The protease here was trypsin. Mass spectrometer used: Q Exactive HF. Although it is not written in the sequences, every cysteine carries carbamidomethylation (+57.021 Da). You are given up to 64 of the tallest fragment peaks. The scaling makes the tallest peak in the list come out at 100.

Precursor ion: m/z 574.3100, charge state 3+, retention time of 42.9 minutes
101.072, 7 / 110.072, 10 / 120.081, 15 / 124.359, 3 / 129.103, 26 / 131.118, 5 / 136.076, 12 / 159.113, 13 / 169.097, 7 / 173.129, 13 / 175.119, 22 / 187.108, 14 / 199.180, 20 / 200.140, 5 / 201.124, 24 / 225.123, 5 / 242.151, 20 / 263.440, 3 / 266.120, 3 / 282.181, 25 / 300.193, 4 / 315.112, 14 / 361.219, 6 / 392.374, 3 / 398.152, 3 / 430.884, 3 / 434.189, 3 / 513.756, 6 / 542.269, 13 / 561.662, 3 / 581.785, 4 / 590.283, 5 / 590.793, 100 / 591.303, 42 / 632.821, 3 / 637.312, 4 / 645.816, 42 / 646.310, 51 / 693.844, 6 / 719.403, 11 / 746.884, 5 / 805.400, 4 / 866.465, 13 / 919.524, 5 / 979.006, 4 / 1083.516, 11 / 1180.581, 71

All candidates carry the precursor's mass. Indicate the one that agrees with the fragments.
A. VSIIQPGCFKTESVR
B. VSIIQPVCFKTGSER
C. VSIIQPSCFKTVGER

The answer is VSIIQPGCFKTESVR, option A. How many b and y ions does each candidate match? 12 for A, 7 for B and 7 for C.

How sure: very likely
Interpreted peaks:
101.072	Imm-Q
120.081	Imm-F
159.113	a_2
169.097	b_2-H2O
173.129	SI-CO internal
175.119	y_1
187.108	b_2
201.124	SI internal
242.151	IQ internal
282.181	b_3-H2O
300.193	b_3
315.112	PGC internal
361.219	y_3
513.756	y_8(2+)
542.269	y_9(2+)
581.785	y_10-H2O(2+)
590.793	y_10(2+)
591.303	y_5
645.816	y_11-H2O(2+)
646.310	y_11-NH3(2+)
719.403	y_6
866.465	y_7
1083.516	y_9
1180.581	y_10